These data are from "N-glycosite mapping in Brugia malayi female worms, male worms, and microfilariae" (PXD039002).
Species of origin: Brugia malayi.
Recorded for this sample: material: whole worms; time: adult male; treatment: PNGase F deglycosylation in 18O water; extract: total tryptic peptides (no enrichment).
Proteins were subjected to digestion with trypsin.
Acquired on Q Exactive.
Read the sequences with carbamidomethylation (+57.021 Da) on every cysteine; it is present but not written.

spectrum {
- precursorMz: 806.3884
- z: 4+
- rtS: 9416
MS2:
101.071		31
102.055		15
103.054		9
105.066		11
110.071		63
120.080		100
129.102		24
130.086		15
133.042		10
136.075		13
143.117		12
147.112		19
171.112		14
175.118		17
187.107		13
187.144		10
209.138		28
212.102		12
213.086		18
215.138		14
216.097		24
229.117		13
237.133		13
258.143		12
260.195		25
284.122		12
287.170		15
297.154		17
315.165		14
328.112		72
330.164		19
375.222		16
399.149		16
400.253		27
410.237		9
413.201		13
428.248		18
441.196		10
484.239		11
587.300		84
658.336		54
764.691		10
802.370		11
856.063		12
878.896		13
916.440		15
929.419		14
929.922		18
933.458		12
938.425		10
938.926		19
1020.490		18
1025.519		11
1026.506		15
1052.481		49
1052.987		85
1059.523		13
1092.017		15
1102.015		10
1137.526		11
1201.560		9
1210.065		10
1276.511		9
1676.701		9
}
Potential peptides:
1. LGSGIGEITDTDEHYSVTIDVSQFAPDDLK - 0.90
Modified residues: none; Elemental formula: C140H216N34O53; Precursor mass error: -0.2 ppm; Matched intensity: 82%; Bond coverage: 13 of 29; Precursor neutral mass: 3221.524 Da; Residues whose order the peaks leave open: L1-G2, G6-T18, I19-D20, Q23-F24, P26-D27
Labelled peaks:
101.071  immonium Q
102.055  immonium E
110.071  immonium H
120.080  immonium F
129.102  y1-H2O
130.086  y1-NH3
136.075  immonium Y
143.117  a2
147.112  y1
171.112  b2
187.107  int SV
187.144  int IT-CO
213.086  int PD
215.138  int IT
216.097  int SQ
229.117  int ID
258.143  b3
260.195  y2
284.122  int APD
287.170  a4
297.154  b4-H2O
315.165  b4
328.112  int PDD
330.164  int ITD
375.222  y3
399.149  int APDD
400.253  a5
410.237  b5-H2O
428.248  b5
441.196  int PDDL
587.300  y5
658.336  y6
878.896  b17-H2O^2
916.440  y8-NH3
929.419  b18-H2O^2
929.922  b18-H2O^2 13C
933.458  y8
938.425  b18^2
938.926  b18^2 13C
1020.490  y9
1026.506  b11-H2O
1052.481  b20^2
1052.987  b20^2 13C
1102.015  b21^2